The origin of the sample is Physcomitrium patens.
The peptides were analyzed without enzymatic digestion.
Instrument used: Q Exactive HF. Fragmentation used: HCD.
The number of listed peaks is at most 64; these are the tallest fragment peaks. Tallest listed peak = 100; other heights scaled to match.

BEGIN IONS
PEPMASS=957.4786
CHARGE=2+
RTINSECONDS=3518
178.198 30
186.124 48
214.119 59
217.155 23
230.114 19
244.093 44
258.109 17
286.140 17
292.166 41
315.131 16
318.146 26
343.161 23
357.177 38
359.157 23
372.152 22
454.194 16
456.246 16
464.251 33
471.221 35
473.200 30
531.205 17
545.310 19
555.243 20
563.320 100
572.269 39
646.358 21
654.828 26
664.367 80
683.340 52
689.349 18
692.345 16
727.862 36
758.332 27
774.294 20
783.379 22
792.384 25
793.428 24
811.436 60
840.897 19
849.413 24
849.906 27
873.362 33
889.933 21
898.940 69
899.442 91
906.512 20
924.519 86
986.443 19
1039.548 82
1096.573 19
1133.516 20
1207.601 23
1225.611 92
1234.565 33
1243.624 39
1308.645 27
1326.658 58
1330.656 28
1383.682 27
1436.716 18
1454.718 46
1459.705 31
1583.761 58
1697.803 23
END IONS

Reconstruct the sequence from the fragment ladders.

Precursor m/z 957.4786, charge 2+, neutral mass 1912.943 Da.

From a start of one proton (1.007), the b ions read from the N-terminal end:
b 464.251: +463.244 = a gap, not read here
b 563.320: +99.069 = V
b 664.367: +101.047 = T
b 811.436: +147.069 = F
b 924.519: +113.083 = L/I
b 1039.548: +115.029 = D
b 1096.573: +57.025 = G
b 1225.611: +129.038 = E
b 1326.658: +101.047 = T
b 1383.682: +57.024 = G
b 1454.718: +71.036 = A
b 1583.761: +129.043 = E
b 1697.803: +114.042 = N
What is left from the last b ion to MH+ less water: 198.14 = perhaps V + V

Reading, N- to C-terminus: <463.244>VTFLDGETGAEN<198.14> (unresolved stretches are given as masses). I and L are not distinguished.

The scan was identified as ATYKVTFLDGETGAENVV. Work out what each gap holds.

ATYK accounts for the 463.244 gap (calc. 463.243).
VV accounts for the 198.14 gap (calc. 198.137).
Whole peptide: calculated 1912.942 Da, measured 1912.943.

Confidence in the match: 99%
Fragment assignments:
* 186.124 = internal NV-CO
* 214.119 = internal NV
* 217.155 = y2
* 230.114 = internal TGA
* 244.093 = internal EN
* 258.109 = internal GAE
* 286.140 = internal LDG
* 292.166 = internal YK
* 315.131 = internal AEN
* 318.146 = b3-H2O
* 343.161 = internal ENV
* 359.157 = internal ETGA
* 372.152 = internal GAEN
* 464.251 = b4
* 545.310 = b5-H2O
* 563.320 = b5
* 646.358 = b6-H2O
* 654.828 = b12-H2O^2
* 664.367 = b6
* 683.340 = b13-H2O^2
* 689.349 = y7
* 692.345 = b13^2
* 727.862 = b14^2
* 783.379 = b15-H2O^2
* 792.384 = b15^2
* 793.428 = b7-H2O
* 811.436 = b7
* 840.897 = b16-NH3^2
* 849.413 = b16^2
* 889.933 = b17-H2O^2
* 898.940 = b17^2
* 899.442 = b17^2+i
* 906.512 = b8-H2O
* 924.519 = b8
* 1039.548 = b9
* 1096.573 = b10
* 1207.601 = b11-H2O
* 1225.611 = b11
* 1308.645 = b12-H2O
* 1326.658 = b12
* 1383.682 = b13
* 1436.716 = b14-H2O
* 1454.718 = b14
* 1583.761 = b15
* 1697.803 = b16